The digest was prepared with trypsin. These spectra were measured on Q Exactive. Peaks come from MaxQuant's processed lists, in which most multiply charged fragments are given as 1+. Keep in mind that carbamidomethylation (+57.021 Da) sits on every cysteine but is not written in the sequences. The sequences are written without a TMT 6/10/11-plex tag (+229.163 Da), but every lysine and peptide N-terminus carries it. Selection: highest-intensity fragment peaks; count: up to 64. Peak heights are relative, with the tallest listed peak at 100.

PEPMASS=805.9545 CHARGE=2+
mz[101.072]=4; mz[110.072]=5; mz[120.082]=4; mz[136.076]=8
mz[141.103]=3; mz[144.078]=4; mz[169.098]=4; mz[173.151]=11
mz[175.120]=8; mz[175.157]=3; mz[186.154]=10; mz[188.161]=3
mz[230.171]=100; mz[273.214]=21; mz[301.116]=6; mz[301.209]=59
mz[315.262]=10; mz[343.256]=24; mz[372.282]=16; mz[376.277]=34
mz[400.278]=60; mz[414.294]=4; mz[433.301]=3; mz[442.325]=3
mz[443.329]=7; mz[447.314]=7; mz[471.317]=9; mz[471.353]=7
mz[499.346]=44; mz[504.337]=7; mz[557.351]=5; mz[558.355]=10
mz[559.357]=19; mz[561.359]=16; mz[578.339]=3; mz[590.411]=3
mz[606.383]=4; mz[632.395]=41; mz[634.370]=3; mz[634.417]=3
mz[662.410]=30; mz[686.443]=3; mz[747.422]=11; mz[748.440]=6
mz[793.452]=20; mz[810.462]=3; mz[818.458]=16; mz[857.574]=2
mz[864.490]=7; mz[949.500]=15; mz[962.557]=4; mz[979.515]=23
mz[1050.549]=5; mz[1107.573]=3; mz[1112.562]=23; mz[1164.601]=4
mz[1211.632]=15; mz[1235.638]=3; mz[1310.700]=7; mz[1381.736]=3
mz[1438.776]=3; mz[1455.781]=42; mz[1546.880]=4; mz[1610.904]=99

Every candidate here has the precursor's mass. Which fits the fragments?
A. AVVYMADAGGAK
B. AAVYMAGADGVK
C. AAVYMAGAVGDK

A; AVVYMADAGGAK. Per candidate, the matched b and y ions number 22 for A, 6 for B and 6 for C.

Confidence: 0.99
Peak labels: imm. Y = 136.076, intact tag = 230.171, a1 = 273.214, internal DAGG = 301.116, b1 = 301.209, a2 = 372.282, y1 = 376.277, b2 = 400.278, y2 = 447.314, a3 = 471.353, b3 = 499.346, y3 = 504.337, y4 = 561.359, y5 = 632.395, a4 = 634.417, b4 = 662.410, y6 = 747.422, b5 = 793.452, y7 = 818.458, b6 = 864.490, y8 = 949.500, b7 = 979.515, b8 = 1050.549, b9 = 1107.573, y9 = 1112.562, b10 = 1164.601, y10 = 1211.632, b11 = 1235.638, y11 = 1310.700, precursor = 1610.904